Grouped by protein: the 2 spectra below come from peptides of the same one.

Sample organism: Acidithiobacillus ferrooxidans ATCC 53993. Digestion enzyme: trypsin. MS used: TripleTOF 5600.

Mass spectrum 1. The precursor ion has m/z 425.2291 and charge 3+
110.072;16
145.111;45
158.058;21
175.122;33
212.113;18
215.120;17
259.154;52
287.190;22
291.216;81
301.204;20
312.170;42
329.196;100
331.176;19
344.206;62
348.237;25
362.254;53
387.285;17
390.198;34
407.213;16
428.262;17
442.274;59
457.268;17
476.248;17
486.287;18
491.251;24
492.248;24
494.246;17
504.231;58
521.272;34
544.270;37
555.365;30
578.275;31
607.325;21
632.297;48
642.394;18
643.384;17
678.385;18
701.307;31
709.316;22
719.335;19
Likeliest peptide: (itraq4)-NMNQSLLPGR
Certainty: almost certain
Fragment annotation: 145.111 (tag ion), 175.122 (y1+), 215.120 (y2-NH3+), 259.154 (b1+), 312.170 (y3-NH3+), 329.196 (y3+), 390.198 (b2+), 442.274 (y4+), 476.248 (a3+), 504.231 (b3+), 555.365 (y5+), 632.297 (b4+), 642.394 (y6+), 701.307 (b5-H2O+), 719.335 (b5+)

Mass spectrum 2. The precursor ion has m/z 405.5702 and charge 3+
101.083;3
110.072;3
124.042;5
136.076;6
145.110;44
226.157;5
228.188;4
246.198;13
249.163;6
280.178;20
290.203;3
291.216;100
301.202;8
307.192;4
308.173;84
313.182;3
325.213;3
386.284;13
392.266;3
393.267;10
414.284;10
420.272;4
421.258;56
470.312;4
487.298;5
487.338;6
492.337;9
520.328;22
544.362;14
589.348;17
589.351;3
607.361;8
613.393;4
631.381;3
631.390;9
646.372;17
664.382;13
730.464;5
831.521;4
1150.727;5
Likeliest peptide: (itraq4)-YIVSGM(ox)LK(itraq4)
Certainty: almost certain
Fragment annotation: 136.076 (imm Y), 145.110 (tag ion), 280.178 (a1+), 291.216 (y1+), 308.173 (b1+), 393.267 (a2+), 421.258 (b2+), 487.338 (y3-CH4SO+), 492.337 (a3+), 520.328 (b3+), 544.362 (y4-CH4SO+), 589.348 (b4-H2O+), 607.361 (b4+), 631.390 (y5-CH4SO+), 646.372 (b5-H2O+), 664.382 (b5+), 730.464 (y6-CH4SO+)

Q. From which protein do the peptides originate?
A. Major outer membrane protein 40 (omp40, Q9Z4J5).

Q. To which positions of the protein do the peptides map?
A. NMNQSLLPGR (160-169), YIVSGMLK (223-230).

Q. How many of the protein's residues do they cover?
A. Covered residues: 18/404 (4%).